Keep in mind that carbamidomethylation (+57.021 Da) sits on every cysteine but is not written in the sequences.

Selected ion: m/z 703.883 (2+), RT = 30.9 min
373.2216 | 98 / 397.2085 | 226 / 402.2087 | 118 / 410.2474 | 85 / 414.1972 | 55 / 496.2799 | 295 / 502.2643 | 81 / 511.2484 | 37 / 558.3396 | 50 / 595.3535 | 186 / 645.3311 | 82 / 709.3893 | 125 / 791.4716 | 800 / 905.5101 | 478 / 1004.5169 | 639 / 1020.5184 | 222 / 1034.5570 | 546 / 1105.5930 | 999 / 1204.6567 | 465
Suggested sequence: TTVAENPVVVYSK - high
Elemental formula: C63H103N15O21
Calculated monoisotopic mass: 1405.7453 Da
Bond coverage: 8 of 12
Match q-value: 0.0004
Precursor neutral mass: 1405.751 Da
Residues the ladder does not order: P7-V8, Y11-K13
Peak assignments: 1105.5930 = y10; 791.4716 = y7; 1034.5570 = y9; 905.5101 = y8; 1204.6567 = y11; 496.2799 = y4; 397.2085 = y3; 595.3535 = y5; 414.1972 = int. VAEN

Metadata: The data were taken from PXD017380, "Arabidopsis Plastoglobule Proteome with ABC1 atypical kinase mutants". The analysed material came from Arabidopsis thaliana. Conditions of this sample: strain: Col-0; time: 2.5 weeks growth; medium: soil, 16 hour photoperiod. Cleaved with trypsin. Source instrument: Q Exactive.